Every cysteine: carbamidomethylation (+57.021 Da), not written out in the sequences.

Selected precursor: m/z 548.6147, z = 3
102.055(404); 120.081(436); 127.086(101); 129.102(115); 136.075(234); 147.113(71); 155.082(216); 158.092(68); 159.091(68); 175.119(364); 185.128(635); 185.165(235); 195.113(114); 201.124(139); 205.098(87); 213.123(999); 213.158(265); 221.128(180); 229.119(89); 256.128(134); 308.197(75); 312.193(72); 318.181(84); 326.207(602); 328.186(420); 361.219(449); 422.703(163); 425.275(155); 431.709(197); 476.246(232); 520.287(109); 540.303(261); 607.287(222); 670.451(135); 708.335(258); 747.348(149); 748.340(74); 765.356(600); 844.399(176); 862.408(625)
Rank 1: [Acetyl]-AVLVDLEPGTMDSVR
ID confidence: 0.99
Formula: C70H118N18O25S | Theoretical neutral mass: 1642.8236 Da | Explained intensity: 83% | Bond coverage: 11 of 14 | Observed mass: 1642.822 Da | Stretches of unproven order: A1-V2, L6-E7, S13-V14
Ions assigned: b2+ at 213.123, a2+ at 185.128, y8+ at 862.408, b3+ at 326.207, y7+ at 765.356, y3+ at 361.219, int. LVD at 328.186, imm. E at 102.055, y1+ at 175.119, int. VL at 213.158, b5+ at 540.303, y6+ at 708.335, int. VL-CO at 185.165, y4+ at 476.246, y5+ at 607.287, int. PG at 155.082, y8++ at 431.709, y8-H2O+ at 844.399, y8-H2O++ at 422.703, b4+ at 425.275, y7-H2O+ at 747.348, int. DL-CO at 201.124, int. PGT at 256.128, b2-H2O+ at 195.113, int. PG-CO at 127.086, int. DL at 229.119, b3-H2O+ at 308.197, y1-NH3+ at 158.092

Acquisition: The sample comes from Homo sapiens. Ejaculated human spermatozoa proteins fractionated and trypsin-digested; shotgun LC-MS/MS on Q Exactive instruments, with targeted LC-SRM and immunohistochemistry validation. The sample: material: ejaculated spermatozoa. Proteolysis: trypsin. Fragmentation technique: HCD.